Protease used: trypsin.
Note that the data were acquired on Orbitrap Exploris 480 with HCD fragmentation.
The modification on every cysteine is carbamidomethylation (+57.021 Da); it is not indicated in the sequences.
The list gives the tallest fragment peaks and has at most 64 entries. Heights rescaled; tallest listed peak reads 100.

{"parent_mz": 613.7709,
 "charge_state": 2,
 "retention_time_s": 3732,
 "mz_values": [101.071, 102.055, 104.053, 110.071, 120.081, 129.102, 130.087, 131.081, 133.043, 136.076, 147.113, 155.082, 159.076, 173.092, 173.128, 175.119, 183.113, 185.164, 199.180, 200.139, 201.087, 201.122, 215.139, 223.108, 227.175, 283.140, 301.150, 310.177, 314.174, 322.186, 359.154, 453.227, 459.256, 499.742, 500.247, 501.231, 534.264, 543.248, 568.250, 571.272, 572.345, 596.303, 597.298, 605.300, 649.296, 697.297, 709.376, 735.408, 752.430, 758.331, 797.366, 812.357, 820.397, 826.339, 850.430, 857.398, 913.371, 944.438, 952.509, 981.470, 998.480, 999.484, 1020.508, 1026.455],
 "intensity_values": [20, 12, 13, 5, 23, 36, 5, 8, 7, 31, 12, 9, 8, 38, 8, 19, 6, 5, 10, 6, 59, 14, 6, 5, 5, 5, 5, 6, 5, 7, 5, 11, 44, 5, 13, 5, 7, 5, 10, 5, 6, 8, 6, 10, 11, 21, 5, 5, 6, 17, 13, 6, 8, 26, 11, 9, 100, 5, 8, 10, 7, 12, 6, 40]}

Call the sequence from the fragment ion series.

The precursor sits at m/z 613.7709 with charge 2+, so the neutral mass is 1225.527 Da.

y series from the C-terminal end, starting value H2O + H+ (19.018):
y1 175.119: +156.101 = R
y3 453.227: +278.108 = a gap that fits D + Y, or F + M (order open)
y4 568.250: +115.023 = D
y5 697.297: +129.047 = E
y6 826.339: +129.042 = E
y7 913.371: +87.032 = S
y8 1026.455: +113.084 = L/I
Last y ion to MH+: 200.08 = a gap that fits A + E (order open)

b ions, from the N-terminus, starting at a proton (1.007):
b2 201.087: +200.080 = a gap that fits A + E (order open)
b3 314.174: +113.087 = L/I

What the steps support is (200.080 Da)LSEED(278.108 Da)R; they leave the rest open. I and L are not distinguished.

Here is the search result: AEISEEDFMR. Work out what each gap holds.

AE weighs 200.080, for the gap of 200.080.
FM weighs 278.109, for the gap of 278.108.
Peptide mass: 1225.529 Da (calculated).

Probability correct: 99%
Explained peaks: imm E 102.055 | imm M 104.053 | imm F 120.081 | a_2 173.092 | int IS-CO 173.128 | y_1 175.119 | int IS-H2O 183.113 | b_2 201.087 | int IS 201.122 | b_3 314.174 | y_3 453.227 | y_4 568.250 | y_5 697.297 | y_6 826.339 | y_7 913.371 | y_8 1026.455
Looks chimeric with: KDDPSSQVMDYIPSQK, charge 3, m/z 613.29; its peaks: y_1 147.113 | b_3 359.154 | y_4 459.256 | y_6 735.408 | b_7 758.331 | y_7 850.430 | b_8 857.398 | y_8 981.470